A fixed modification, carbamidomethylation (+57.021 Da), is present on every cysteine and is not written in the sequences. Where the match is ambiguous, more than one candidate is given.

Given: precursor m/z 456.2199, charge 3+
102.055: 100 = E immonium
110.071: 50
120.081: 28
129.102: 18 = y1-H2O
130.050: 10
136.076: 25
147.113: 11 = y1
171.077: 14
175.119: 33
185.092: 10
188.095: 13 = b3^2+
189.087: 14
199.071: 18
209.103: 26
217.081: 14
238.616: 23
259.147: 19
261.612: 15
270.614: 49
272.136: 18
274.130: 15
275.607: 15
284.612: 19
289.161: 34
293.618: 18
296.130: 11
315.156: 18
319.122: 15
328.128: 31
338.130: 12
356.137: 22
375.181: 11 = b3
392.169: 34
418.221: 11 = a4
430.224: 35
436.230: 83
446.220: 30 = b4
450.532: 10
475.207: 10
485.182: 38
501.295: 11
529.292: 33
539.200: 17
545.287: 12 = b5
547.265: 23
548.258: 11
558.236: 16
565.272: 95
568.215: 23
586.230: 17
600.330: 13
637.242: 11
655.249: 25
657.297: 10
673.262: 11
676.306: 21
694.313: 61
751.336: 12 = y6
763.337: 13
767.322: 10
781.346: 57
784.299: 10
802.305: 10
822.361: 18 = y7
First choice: RAM(ox)AVASEQEMK
ID confidence: more likely than not
Other contenders: RAMAVASEQEM(ox)K (less likely)
Observed mass: 1365.638 Da
Probable co-eluting peptide: HAM(ox)ETSEEFNR [z=3] - y1 175.119, b2 209.103, y2 289.161, b3 356.137, y3 436.230, b4 485.182, y4 565.272, b5 586.230, b6 673.262, y5 694.313, y6 781.346, b7 802.305

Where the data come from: The proteins were cleaved with trypsin. Spectra from Orbitrap Exploris 480, fragmentation method HCD.